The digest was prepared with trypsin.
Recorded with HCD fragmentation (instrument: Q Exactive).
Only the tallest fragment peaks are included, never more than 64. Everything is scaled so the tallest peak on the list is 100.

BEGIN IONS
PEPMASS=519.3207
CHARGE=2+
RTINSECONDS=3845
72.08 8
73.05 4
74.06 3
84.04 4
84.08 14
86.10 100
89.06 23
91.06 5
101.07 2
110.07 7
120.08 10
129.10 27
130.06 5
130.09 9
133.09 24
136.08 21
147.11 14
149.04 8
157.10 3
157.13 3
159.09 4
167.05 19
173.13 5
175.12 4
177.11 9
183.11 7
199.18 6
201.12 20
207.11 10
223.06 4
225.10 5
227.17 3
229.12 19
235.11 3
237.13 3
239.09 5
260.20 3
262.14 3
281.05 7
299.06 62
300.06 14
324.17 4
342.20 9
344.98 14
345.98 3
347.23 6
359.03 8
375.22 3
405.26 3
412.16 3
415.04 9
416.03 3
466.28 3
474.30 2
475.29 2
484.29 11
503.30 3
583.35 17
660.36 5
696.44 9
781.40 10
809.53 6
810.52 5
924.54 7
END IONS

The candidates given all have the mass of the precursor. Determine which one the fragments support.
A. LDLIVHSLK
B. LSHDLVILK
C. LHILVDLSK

A
How many b and y ions does each candidate match? 11 for A, 4 for B and 3 for C.

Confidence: 0.99
Assigned peaks:
m/z 72.08: immonium V
m/z 84.08: immonium K-NH3
m/z 86.10: immonium L/I
m/z 110.07: immonium H
m/z 129.10: y1-H2O
m/z 130.09: y1-NH3
m/z 147.11: y1
m/z 201.12: a2
m/z 229.12: b2
m/z 260.20: y2
m/z 324.17: internal VHS
m/z 342.20: b3
m/z 347.23: y3
m/z 405.26: y7++
m/z 466.28: y4-H2O
m/z 484.29: y4
m/z 583.35: y5
m/z 696.44: y6
m/z 809.53: y7
m/z 924.54: y8